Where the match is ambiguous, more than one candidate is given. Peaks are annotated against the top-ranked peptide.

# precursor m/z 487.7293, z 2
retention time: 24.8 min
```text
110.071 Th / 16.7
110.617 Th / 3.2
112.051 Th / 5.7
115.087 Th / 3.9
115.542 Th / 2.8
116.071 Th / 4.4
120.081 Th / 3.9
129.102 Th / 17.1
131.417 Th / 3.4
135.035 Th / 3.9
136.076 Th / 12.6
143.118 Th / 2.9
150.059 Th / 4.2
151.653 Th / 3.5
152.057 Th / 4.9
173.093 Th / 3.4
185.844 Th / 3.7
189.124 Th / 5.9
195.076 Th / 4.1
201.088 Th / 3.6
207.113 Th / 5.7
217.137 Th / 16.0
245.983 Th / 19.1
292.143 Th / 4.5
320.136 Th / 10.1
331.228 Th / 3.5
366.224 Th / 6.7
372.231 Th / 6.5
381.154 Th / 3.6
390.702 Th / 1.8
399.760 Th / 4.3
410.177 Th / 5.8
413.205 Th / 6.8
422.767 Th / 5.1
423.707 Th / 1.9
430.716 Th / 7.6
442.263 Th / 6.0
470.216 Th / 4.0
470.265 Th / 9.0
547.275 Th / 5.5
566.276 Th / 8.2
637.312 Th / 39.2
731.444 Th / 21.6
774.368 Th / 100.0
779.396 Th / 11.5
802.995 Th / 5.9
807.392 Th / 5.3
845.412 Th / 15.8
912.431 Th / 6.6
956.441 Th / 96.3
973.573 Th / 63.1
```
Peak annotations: 150.059 y1 +M, 410.177 y3 +PY, 566.276 y4 +R, 637.312 y5 +A, 774.368 y6 +H, 845.412 y7 +A, 201.088 b2 +EA, 413.205 b7^2, 320.136 b3-H2O, 547.275 b5-H2O, 807.392 b7-H2O, 173.093 a2, 110.071 imm(H), 136.076 imm(Y)
Sequence: EAHARPYM
Certainty: very strong, 99%
Theoretical neutral mass: 973.4440 Da
Explained intensity: 38%
Observed mass: 973.444 Da
Residues whose order the peaks leave open: P6-Y7

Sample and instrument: The sample was prepared from Homo sapiens. Conditions of this sample: material: primary tumor tissue (colon); clinical group: colorectal signet ring cell carcinoma; extract: HLA class I peptides (W6/32 immunoprecipitation). Sample preparation did not include digestion with a protease. These spectra were measured on Orbitrap Ascend.